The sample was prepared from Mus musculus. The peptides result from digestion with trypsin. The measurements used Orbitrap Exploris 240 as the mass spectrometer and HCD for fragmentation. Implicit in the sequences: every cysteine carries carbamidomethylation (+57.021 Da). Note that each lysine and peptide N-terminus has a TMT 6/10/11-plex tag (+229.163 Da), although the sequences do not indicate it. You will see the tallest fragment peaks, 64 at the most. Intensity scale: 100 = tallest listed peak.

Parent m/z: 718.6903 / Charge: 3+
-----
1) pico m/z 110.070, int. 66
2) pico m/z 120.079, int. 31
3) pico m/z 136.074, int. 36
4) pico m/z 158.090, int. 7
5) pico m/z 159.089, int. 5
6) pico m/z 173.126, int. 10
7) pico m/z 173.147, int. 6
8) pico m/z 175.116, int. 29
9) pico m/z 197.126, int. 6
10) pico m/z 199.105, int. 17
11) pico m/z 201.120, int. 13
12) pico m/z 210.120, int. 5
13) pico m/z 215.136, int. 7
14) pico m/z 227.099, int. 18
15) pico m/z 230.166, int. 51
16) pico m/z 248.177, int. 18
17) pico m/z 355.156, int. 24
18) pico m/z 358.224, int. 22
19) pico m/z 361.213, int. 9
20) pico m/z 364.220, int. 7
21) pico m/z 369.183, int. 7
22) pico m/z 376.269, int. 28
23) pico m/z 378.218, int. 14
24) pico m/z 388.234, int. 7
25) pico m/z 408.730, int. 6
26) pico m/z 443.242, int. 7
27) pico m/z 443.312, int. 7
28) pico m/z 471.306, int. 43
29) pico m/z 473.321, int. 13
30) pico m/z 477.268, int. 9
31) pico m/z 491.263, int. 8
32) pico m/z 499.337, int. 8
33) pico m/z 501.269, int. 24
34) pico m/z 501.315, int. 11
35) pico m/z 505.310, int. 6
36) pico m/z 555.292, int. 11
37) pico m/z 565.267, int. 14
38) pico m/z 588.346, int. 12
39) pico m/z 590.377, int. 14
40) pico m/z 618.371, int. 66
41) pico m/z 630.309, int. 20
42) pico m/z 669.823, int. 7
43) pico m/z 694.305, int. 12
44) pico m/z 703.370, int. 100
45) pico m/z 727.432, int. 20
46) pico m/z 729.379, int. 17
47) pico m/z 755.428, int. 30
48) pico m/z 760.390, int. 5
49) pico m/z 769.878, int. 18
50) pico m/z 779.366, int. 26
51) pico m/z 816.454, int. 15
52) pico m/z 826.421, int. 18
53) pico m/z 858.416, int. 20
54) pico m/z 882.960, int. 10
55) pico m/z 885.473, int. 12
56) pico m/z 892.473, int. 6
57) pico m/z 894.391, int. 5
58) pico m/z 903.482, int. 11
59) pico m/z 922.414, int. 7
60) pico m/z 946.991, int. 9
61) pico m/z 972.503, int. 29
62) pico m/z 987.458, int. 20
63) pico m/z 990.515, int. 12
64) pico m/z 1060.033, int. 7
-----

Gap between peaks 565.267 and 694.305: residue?
A gap of 129.038 fits glutamate (E), residue mass 129.043.

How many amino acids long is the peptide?
Residues: 18.

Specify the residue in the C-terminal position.
Residue: arginine (R).

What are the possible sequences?
ASLSDLSSLEEVEGM[+15.9949]SVR
Match probability: 99%

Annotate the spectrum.
703.370 → b5+
230.166 → cleaved tag
175.116 → y1+
972.503 → b8-H2O+
501.269 → y5-CH4SO+
987.458 → y9-CH4SO+
630.309 → y6-CH4SO+
858.416 → y8-CH4SO+
729.379 → y7-CH4SO+
816.454 → b6+
565.267 → y5+
473.321 → a3+
694.305 → y6+
990.515 → b8+
885.473 → b7-H2O+
588.346 → b4+
501.315 → b3+
903.482 → b7+
361.213 → y3+
922.414 → y8+
388.234 → b2+
158.090 → y1-NH3+